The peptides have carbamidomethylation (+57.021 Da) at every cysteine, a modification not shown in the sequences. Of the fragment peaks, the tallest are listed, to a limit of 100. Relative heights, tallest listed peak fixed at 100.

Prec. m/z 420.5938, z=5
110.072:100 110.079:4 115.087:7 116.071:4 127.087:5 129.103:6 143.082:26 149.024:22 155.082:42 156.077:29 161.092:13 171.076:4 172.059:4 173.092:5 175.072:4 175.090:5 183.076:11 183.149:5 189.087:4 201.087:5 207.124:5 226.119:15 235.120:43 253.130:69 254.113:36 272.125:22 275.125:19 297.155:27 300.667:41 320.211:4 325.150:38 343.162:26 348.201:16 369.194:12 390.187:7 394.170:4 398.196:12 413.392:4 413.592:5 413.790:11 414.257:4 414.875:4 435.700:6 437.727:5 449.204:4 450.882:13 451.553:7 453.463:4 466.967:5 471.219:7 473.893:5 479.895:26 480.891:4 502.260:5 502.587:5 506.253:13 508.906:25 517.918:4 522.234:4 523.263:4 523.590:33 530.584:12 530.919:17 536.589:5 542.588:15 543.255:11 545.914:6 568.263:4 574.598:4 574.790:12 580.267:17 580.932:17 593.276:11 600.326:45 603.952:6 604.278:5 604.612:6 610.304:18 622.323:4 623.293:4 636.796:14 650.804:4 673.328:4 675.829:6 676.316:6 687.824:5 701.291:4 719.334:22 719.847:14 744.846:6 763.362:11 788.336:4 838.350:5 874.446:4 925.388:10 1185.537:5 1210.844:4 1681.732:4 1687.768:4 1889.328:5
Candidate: EAAAMTSSMAHHHHPLHPH (firm, 99%)
Molecular formula: C89H131N31O25S2
Theoretical neutral mass: 2097.9374 Da
Bonds covered: 16 of 18
Peaks accounted for:
Imm-H 110.072
internal-AA-CO 115.087
internal-AA 143.082
y1 156.077
internal-TS-CO 161.092
internal-TS-H2O 171.076
a2 173.092
internal-SS 175.072
b2-H2O 183.076
internal-TS 189.087
b2 201.087
y2-H2O 235.120
y2 253.130
b3-H2O 254.113
b3 272.125
internal-HH 275.125
y5++ 300.667
b4-H2O 325.150
b4 343.162
internal-HPL 348.201
y6++ 369.194
y3 390.187
y7++ 437.727
y11+++ 450.882
y12+++ 479.895
y8++ 506.253
y13+++ 508.906
y14+++ 542.588
y9++ 574.790
y5 600.326
y10++ 610.304
y11++ 675.829
y12++ 719.334
y7 874.446

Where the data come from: Biological source: Homo sapiens. Ions fragmented via HCD.